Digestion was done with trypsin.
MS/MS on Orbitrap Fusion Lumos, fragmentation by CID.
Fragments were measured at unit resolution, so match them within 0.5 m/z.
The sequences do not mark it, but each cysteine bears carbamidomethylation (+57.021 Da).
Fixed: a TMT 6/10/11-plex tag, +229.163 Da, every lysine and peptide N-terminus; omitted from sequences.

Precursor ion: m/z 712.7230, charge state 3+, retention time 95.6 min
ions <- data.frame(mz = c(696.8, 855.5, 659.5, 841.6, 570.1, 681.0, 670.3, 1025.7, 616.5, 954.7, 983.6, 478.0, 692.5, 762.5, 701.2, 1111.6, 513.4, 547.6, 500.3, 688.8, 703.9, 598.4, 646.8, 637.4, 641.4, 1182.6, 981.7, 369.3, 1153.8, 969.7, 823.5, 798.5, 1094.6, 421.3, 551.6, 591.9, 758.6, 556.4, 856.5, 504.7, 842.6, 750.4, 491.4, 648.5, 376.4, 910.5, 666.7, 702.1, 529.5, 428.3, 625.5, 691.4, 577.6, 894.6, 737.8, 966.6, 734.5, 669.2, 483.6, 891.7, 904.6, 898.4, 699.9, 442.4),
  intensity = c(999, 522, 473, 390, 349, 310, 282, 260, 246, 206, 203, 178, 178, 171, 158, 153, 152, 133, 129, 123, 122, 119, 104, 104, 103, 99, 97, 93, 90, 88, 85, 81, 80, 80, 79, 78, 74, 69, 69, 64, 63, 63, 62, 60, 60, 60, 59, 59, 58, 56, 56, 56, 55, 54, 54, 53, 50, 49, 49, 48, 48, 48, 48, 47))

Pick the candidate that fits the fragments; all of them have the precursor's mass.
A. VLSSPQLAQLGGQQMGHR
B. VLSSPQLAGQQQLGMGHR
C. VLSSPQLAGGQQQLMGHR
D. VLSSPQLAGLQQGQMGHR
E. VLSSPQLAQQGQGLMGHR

E. A count of matched b and y ions gives 17 for A, 17 for B, 15 for C, 15 for D and 21 for E.

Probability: 99%
Matched peaks: 369.3 y3; 421.3 b6^2+; 428.3 y8^2+; 442.4 b2; 478.0 b7^2+; 500.3 y4; 513.4 b8^2+; 529.5 b3; 556.4 y10^2+; 577.6 b9^2+; 591.9 y11^2+; 598.4 b4-H2O; 616.5 b4; 641.4 b10^2+; 648.5 y12^2+; 670.3 y6 or b11^2+; 762.5 b13^2+; 798.5 y7; 823.5 b6-H2O; 841.6 b6; 842.6 b6 iso1; 855.5 y8; 856.5 y8 iso1; 954.7 b7; 981.7 b17^2+; 983.6 y9; 1025.7 b8; 1094.6 y10-NH3; 1111.6 y10; 1153.8 b9; 1182.6 y11